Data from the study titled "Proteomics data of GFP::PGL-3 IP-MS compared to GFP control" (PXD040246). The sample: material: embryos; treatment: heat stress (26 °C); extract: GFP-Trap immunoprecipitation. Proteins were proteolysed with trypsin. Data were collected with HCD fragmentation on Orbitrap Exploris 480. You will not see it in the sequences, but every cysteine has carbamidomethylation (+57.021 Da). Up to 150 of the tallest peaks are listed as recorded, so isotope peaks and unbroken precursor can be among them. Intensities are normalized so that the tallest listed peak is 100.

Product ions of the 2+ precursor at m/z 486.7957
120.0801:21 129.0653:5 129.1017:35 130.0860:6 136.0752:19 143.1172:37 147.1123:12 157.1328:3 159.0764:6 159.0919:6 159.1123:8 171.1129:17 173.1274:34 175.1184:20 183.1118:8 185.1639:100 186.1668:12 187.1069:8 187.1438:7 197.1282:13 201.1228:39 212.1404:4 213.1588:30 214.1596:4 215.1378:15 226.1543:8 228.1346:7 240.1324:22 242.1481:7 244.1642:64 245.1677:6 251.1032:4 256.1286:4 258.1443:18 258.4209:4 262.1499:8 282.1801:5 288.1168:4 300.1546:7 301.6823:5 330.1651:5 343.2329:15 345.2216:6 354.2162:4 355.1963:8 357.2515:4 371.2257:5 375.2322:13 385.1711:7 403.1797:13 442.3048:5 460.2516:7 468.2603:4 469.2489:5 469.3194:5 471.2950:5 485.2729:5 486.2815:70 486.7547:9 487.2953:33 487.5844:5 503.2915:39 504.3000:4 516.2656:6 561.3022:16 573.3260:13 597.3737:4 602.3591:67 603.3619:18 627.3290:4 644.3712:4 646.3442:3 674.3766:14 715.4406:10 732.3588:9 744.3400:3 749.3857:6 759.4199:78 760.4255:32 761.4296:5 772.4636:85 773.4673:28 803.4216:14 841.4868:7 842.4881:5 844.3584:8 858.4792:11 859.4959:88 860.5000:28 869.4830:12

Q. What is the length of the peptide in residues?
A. 9 residues long.

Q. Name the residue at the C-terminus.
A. It is arginine (R).

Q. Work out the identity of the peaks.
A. a2 173.1274 | y1 175.1184 | b2-H2O 183.1118 | b2 201.1228 | b3-H2O 240.1324 | b3 258.1443 | y2 262.1499 | y5²⁺ 301.6823 | a4 343.2329 | b4 371.2257 | y3 375.2322 | y4 503.2915 | y5 602.3591 | y5 iso1 603.3619 | y6 715.4406 | y7 772.4636 | y7 iso1 773.4673 | y8-H2O 841.4868 | y8-H2O iso1 842.4881 | y8 859.4959 | y8 iso1 860.5000

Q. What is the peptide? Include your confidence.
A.
1. LSGLVQISR (secure, 99%)

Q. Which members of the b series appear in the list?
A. b2, b3 and b4.

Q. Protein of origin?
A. XPC (Xeroderma Pigmentosum group C) DNA repair gene homolog (xpc-1, Q9N4C3), residues 970 to 978.

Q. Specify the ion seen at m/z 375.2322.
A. Peak m/z 375.2322 -> y3: the last 3 residues (ISR), charge 1+.